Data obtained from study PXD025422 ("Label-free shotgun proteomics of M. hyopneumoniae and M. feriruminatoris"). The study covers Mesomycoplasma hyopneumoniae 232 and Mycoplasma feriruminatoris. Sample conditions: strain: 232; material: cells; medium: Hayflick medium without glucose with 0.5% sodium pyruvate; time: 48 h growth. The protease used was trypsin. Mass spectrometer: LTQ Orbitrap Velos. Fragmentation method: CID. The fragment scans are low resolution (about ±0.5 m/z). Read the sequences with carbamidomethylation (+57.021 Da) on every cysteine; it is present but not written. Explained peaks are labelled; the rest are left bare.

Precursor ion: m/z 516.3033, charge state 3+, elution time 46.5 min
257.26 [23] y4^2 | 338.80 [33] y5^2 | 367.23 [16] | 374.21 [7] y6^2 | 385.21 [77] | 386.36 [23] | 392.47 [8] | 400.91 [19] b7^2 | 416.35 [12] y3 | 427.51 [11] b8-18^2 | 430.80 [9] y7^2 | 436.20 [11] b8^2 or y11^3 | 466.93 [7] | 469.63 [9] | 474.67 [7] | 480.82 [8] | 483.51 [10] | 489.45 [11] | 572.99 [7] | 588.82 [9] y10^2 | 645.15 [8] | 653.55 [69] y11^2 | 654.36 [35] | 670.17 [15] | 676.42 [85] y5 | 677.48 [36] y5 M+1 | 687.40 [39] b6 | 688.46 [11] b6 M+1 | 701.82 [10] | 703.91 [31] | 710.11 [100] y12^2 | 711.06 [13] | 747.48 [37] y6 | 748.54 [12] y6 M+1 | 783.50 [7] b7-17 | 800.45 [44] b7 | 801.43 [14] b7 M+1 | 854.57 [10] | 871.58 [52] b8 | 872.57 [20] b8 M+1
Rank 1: KLETTNLAYPIRK - 0.99
Modified residues: none
Precursor error: +0.1 ppm
Explained intensity: 68%
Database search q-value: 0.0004
Protein match: Small ribosomal subunit protein bS6 (rpsF, Q600Z6)
Protein's organism: Mesomycoplasma hyopneumoniae